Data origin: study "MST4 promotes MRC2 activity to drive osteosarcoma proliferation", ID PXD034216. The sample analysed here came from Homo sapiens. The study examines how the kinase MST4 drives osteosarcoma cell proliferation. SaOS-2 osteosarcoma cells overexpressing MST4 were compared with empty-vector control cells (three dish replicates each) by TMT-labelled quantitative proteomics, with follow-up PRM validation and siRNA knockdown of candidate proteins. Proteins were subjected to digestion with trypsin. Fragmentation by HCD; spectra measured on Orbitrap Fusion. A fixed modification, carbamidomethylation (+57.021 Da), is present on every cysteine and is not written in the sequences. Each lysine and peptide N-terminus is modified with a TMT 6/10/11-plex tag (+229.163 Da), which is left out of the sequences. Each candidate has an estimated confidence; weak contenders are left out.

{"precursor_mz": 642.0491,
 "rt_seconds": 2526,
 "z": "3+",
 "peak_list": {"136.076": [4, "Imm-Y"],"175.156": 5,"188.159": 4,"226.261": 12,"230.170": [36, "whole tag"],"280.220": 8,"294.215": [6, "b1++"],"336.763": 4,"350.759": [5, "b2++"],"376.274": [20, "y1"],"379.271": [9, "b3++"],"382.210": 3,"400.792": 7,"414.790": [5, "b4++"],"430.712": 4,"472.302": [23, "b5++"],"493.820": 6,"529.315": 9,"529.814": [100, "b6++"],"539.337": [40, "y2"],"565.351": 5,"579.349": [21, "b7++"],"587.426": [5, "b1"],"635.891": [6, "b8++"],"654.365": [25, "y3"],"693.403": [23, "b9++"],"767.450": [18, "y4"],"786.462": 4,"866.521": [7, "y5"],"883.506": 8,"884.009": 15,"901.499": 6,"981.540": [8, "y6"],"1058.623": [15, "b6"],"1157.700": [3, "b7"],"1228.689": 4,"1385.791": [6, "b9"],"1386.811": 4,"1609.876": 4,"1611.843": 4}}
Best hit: KLGADDVIDYK (confidence 99%)
Mods: only the fixed ones
Calculated mass: 1923.1286 Da
Cleavages seen: 10 of 10
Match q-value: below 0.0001
Taxon: Homo sapiens
Observed mass: 1923.125 Da